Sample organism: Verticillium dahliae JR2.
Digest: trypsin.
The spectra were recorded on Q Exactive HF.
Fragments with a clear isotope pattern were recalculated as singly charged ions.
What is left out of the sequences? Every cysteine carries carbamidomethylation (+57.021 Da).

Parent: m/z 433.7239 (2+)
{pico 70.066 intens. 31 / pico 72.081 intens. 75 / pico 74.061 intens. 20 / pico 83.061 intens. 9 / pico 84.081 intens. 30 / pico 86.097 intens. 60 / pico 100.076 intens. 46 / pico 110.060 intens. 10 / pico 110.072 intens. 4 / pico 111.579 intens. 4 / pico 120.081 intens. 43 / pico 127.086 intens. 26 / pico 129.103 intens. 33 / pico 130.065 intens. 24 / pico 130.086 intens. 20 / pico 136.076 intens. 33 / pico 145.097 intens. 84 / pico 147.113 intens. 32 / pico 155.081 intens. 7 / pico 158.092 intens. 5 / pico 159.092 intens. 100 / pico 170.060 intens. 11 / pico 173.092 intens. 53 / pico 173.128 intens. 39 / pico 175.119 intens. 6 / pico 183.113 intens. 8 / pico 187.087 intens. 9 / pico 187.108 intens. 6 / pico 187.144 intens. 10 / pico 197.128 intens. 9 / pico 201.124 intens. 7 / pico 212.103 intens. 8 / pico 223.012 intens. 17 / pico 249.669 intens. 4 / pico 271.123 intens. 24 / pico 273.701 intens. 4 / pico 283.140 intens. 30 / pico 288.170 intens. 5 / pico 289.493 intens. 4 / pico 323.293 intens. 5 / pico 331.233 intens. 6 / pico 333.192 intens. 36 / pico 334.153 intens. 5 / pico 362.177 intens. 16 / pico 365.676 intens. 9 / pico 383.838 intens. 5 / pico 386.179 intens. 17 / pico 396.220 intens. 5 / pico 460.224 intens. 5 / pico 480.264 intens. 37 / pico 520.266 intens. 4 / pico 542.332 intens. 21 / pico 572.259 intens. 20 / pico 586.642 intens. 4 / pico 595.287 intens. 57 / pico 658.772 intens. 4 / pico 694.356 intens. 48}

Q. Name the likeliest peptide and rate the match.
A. ATVDFWK - near certain

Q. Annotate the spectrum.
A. 72.081 is immonium V | 74.061 is immonium T | 84.081 is immonium K-NH3 | 120.081 is immonium F | 129.103 is y1-H2O | 130.086 is y1-NH3 | 145.097 is a2 | 147.113 is y1 | 155.081 is b2-H2O | 159.092 is immonium W | 173.092 is b2 | 173.128 is internal TV-CO | 183.113 is internal TV-H2O | 201.124 is internal TV | 333.192 is y2 | 334.153 is internal FW | 480.264 is y3 | 595.287 is y4 | 694.356 is y5

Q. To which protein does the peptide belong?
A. Transketolase (BJF96_g2608, A0A2J8FS45), residues 662 to 668.

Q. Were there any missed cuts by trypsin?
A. No, none.

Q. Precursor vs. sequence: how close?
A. The computed m/z is 433.7240; the error is therefore -0.2 ppm.

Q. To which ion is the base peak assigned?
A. The peak at m/z 159.092 is immonium W: the immonium ion of tryptophan.